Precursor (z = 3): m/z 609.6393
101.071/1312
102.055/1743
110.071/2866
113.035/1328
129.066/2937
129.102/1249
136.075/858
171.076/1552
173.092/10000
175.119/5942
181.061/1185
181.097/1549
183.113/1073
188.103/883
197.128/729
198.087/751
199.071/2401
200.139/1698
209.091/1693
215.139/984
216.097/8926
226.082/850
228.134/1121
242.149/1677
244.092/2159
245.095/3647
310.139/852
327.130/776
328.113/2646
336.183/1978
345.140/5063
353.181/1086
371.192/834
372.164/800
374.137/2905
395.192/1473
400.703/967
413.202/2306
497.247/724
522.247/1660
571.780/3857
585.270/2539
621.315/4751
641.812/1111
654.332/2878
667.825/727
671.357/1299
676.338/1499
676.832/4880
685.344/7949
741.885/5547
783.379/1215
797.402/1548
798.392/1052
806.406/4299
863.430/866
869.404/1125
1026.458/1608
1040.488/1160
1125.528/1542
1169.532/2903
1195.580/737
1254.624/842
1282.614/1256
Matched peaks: 101.071 = imm Q | 102.055 = imm E | 175.119 = y1 | 188.103 = a2 | 198.087 = b2-H2O | 199.071 = b2-NH3 | 200.139 = int(QV-CO) | 216.097 = b2 | 226.082 = int(NE-H2O) | 228.134 = int(QV) | 242.149 = int(IQ) | 244.092 = int(NE) | 327.130 = b3-H2O | 328.113 = b3-NH3 | 336.183 = y5^2 | 345.140 = b3 | 353.181 = int(EIQ-H2O) | 371.192 = int(EIQ) | 400.703 = y6^2 | 497.247 = int(PQRD) | 522.247 = y8^2 | 571.780 = y9^2 | 621.315 = y10^2 | 654.332 = y5-NH3 | 671.357 = y5 | 676.338 = y11-H2O^2 | 676.832 = y11-NH3^2 | 685.344 = b6 | 741.885 = y12^2 | 783.379 = y6-NH3 | 797.402 = y13-H2O^2 | 806.406 = y13^2 | 863.430 = y14^2 | 1026.458 = y8-NH3 | 1125.528 = y9-NH3
Leading candidate: TNEIQVVNEEPQRDR
Posterior probability: 0.99
Mods: none | Elemental formula: C74H123N25O29 | Calculated mass: 1825.8919 Da | Precursor error: +2.3 ppm | Share of listed intensity explained: 62% | Cleavages seen: 9 of 14 | Protein's organism: Homo sapiens | Residues whose order the peaks leave open: I4-Q5, N8-E9, P11-D14

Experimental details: The sample was taken from Homo sapiens. Fragmentation type: HCD.